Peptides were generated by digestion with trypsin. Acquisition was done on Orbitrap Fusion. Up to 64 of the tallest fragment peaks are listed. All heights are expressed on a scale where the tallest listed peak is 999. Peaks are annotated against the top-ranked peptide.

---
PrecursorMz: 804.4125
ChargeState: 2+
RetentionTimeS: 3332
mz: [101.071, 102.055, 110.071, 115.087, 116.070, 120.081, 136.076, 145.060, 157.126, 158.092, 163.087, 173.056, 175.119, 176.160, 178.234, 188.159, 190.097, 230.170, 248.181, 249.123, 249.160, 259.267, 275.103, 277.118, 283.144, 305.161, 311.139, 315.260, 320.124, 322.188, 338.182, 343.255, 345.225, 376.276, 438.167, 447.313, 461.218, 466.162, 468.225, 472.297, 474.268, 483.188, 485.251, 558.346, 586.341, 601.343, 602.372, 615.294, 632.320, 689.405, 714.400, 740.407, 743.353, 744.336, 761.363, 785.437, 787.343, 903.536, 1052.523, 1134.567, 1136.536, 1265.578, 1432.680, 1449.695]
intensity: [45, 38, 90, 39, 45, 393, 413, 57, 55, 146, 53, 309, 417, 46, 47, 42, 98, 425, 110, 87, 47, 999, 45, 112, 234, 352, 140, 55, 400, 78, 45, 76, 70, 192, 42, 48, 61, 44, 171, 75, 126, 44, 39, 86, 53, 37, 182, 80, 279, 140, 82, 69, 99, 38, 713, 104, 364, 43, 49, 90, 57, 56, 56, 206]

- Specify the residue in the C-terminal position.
  Arginine, written R.

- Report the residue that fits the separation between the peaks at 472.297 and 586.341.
  Difference 114.044, in line with asparagine (N) (residue mass 114.043).

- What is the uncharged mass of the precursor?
  By the relation M = (m/z − 1.00728) × 2, M is 1606.810 Da.

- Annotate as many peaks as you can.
  101.071 immonium Q | 102.055 immonium E | 120.081 immonium F | 158.092 y1-NH3 | 175.119 y1 | 230.170 intact tag | 315.260 a1 | 343.255 b1 | 345.225 y3 | 461.218 internal-NQAF | 472.297 b2 | 474.268 y4 | 558.346 a3 | 586.341 b3 | 714.400 b4 | 785.437 b5 | 1134.567 b8 | 1136.536 y10 | 1265.578 y11

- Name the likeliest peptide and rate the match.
  (tmt)-LENQAFSDELGR (high, 99%)

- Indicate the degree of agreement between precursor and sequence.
  Calculated m/z: 804.4150; error: -3.1 ppm.

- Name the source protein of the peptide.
  Cortical fragment-lytic enzyme (sleL, P37531), residues 173 to 184; number of other genes with the same peptide: 1.